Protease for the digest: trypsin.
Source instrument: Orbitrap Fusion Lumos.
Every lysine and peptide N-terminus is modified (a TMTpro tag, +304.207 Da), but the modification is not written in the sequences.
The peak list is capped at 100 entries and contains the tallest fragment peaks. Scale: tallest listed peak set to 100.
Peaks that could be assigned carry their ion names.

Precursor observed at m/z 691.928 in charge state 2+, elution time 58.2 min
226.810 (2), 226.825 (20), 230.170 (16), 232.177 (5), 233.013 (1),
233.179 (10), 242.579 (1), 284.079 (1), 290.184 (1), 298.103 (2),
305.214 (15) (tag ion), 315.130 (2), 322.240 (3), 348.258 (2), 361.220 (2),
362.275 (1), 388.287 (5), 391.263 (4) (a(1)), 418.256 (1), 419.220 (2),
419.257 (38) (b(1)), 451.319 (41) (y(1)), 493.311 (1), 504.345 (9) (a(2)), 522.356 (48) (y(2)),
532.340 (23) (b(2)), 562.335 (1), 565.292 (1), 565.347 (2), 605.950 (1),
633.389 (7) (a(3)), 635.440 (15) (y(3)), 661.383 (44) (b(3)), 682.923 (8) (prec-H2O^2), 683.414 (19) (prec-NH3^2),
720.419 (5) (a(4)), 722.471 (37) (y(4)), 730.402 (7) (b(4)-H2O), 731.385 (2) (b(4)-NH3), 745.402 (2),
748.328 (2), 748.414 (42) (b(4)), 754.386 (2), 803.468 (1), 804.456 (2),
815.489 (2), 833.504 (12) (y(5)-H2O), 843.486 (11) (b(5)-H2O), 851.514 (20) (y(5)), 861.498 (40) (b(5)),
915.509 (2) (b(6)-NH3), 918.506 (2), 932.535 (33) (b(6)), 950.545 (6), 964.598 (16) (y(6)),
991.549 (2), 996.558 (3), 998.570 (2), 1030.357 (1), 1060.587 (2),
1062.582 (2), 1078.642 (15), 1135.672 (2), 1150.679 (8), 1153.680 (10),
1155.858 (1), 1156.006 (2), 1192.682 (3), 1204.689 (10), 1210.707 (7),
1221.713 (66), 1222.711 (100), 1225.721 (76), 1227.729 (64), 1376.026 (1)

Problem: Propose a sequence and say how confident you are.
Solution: {"NLESIAK": "99%"}

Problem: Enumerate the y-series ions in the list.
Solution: y1, y2, y3, y4, y5 and y6.

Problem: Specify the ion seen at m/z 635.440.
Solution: The ion y(3) gives the peak at m/z 635.440; it corresponds to the last 3 residues (IAK), charge 1+.